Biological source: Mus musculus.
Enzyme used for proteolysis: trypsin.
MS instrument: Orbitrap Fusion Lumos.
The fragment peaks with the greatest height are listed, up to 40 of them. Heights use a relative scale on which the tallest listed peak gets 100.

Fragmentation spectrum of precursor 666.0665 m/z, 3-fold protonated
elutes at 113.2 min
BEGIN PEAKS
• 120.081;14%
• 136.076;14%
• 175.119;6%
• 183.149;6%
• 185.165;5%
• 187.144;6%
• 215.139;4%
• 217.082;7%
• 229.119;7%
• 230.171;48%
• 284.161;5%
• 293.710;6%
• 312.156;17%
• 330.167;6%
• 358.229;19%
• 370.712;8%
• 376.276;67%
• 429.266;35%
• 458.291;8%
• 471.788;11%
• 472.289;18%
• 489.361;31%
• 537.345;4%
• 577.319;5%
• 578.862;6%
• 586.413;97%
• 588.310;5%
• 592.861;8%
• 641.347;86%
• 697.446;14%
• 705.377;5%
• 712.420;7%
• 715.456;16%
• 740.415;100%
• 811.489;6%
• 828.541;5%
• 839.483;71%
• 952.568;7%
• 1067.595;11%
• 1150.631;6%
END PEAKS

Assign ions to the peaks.
y_1 +K[TMT6plex] at 376.28, y_2 +L at 489.36, y_3 +P at 586.41, y_3++ at 293.71, y_4 +E at 715.46, y_5 +L at 828.54, b_1 +[TMT6plex]-Q at 358.23, b_2 +A at 429.27, b_4 +PD at 641.35, b_5 +V at 740.42, b_6 +V at 839.48, b_7 +L at 952.57, b_8 +D at 1067.60, y_4-H2O at 697.45, b_9-H2O at 1150.63, a_5 at 712.42, a_6 at 811.49, internal-TL-CO at 187.14, internal-TL at 215.14, internal-DT at 217.08, internal-LD at 229.12, internal-PDV at 312.16, internal-LDT at 330.17, whole tag at 230.17

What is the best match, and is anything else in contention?
[TMT6plex]-QAPDVVLDTLEPLK[TMT6plex]
Assignment confidence: 0.99

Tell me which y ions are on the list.
y1, y2, y3, y4 and y5.

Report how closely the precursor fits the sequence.
Referenced to the computed m/z of 666.0625, the error is +5.9 ppm.

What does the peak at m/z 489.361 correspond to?
Peak m/z 489.361 -> y_2: the last 2 residues (LK), charge 1+.